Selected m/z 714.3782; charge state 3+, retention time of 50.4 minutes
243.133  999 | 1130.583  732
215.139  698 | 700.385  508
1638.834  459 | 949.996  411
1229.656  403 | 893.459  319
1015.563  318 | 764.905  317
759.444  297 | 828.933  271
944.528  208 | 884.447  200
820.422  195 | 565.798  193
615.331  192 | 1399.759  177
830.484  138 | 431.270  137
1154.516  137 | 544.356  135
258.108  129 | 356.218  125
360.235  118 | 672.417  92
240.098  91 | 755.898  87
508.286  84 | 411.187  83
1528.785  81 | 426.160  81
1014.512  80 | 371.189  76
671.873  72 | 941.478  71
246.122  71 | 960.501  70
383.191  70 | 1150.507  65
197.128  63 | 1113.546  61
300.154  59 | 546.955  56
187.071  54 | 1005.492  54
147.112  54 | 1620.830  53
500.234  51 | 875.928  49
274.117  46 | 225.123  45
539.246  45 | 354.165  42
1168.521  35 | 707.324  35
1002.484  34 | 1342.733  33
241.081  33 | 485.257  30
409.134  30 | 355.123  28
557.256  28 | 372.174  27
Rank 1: LELEQEGLVDANASQLAGRK, probability 0.99
Mods: none
Chemical formula: C90H153N27O33
Mass error: +0.2 ppm
From protein: ATP phosphoribosyltransferase (SMACR_02770, A0A8S8ZZE3)
Location: 163-182
Species: Sordaria macrospora
Precursor neutral mass: 2140.113 Da
Order not shown by the fragments: G18-R19
Explained peaks: [(147.11, "y1"), (360.24, "y3"), (431.27, "y4"), (544.36, "y5"), (672.42, "y6"), (759.44, "y7"), (830.48, "y8"), (944.53, "y9"), (1015.56, "y10"), (508.29, "y10²⁺"), (1130.58, "y11"), (565.80, "y11²⁺"), (1229.66, "y12"), (615.33, "y12²⁺"), (1342.73, "y13"), (671.87, "y13²⁺"), (1399.76, "y14"), (700.39, "y14²⁺"), (764.91, "y15²⁺"), (828.93, "y16²⁺"), (893.46, "y17²⁺"), (950.00, "y18²⁺"), (1014.51, "y19²⁺"), (243.13, "b2"), (356.22, "b3"), (485.26, "b4"), (755.90, "y15-H2O²⁺"), (1638.83, "y16-H2O"), (820.42, "y16-NH3²⁺"), (884.45, "y17-H2O²⁺"), (941.48, "y18-NH3²⁺"), (225.12, "b2-H2O"), (215.14, "a2"), (187.07, "internal-EG"), (240.10, "internal-EQ-H2O"), (258.11, "internal-EQ"), (300.15, "internal-EGL"), (354.17, "internal-ELE-H2O"), (371.19, "internal-LEQ"), (372.17, "internal-ELE"), (500.23, "internal-ELEQ")]

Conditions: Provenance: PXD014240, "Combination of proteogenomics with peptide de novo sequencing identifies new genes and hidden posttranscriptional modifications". Sample origin: Sordaria macrospora. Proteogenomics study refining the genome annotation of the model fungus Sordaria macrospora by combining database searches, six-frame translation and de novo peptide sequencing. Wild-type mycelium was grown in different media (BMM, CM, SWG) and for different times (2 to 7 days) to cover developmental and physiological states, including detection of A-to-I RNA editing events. The sample: strain: R19027 (wild type); genotype: wild type; genome: PRJNA391581; material: mycelium; time: 7 days; medium: BMM liquid medium; method: trypsin digestion, pH 8. The protease used was trypsin.